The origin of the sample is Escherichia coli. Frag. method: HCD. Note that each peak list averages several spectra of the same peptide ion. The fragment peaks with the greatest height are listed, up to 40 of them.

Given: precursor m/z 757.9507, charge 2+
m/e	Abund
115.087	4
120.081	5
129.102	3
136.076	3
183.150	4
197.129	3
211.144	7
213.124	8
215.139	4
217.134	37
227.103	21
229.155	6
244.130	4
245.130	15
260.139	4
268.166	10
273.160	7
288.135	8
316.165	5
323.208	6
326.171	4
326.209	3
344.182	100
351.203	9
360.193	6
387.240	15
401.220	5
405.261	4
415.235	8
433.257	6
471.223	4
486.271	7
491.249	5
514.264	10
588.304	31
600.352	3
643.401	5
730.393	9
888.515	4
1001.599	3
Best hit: TWLLLANLVDTKK
Match confidence: 90%
Alternative assignments: none
Molecular formula: C71H119N17O19
Share of listed intensity explained: 7%
Backbone bonds with an ion: 4 of 12
Labelled peaks: y_1-H2O = 129.10 | a_2 = 260.14 | b_2 = 288.14 | b_3 = 401.22 | y_8 = 888.52 | y_9 = 1001.60